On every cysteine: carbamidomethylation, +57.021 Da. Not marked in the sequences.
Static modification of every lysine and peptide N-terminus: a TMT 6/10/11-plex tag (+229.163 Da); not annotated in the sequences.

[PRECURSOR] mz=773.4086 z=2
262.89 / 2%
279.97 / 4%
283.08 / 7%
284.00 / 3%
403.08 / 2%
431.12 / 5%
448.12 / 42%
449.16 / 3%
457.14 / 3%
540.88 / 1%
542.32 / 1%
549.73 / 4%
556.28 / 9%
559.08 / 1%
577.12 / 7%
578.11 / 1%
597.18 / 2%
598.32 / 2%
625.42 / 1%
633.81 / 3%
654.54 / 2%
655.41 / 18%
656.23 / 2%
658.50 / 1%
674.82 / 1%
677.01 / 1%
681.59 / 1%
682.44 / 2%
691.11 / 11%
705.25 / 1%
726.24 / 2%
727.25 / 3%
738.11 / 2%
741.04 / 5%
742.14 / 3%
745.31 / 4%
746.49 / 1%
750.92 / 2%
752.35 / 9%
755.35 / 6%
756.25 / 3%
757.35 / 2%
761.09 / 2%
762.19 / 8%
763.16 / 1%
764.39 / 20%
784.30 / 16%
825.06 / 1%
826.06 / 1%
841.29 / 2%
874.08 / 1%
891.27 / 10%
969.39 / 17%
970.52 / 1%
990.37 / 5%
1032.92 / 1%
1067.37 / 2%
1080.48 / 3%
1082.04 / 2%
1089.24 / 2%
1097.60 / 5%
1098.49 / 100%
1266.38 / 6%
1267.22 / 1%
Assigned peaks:
y2 +NF	279.97
y4 +PA	448.12
y5 +E	577.12
y7 +GQ	762.19
y8 +E	891.27
y9 +V	990.37
b2 +QV	457.14
b3 +V	556.28
b4 +V	655.41
b5 +E	784.30
b6 +G	841.29
b7 +Q	969.39
b8 +E	1098.49
y4-NH3	431.12
y7-NH3	745.31
b8-H2O	1080.48
prec-H2O 2+	764.39
y4 isotope	449.16
y5 isotope	578.11
b4 isotope	656.23
y7-NH3 isotope	746.49
y7 isotope	763.16
b7 isotope	970.52
Best candidate: QVVVEGQEPANF
Confidence: almost certain
Close rivals: none found
Mods: only the fixed ones; Formula: C66[13C]4H109N16[15N]O22; Theoretical neutral mass: 1544.8038 Da; Error: -0.7 ppm; Intensity explained: 72%; Bonds covered: 8 of 11; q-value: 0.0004; From protein: Villin-1 (Vil1, Q62468); Residues: 583-594; Neutral mass: 1544.803 Da; Specificity: one end was not made by the enzyme; Order taken from the database: Q1-V2, P9-A10, N11-F12

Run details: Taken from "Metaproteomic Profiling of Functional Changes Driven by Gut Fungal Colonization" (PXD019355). Biological source: Mus musculus. The sample: material: jejunal tissue. Digestion protease: trypsin. Mass spectrometer: Orbitrap Fusion Lumos. Fragmentation method: CID. Low-resolution MS/MS; allow 0.5 m/z on fragment masses.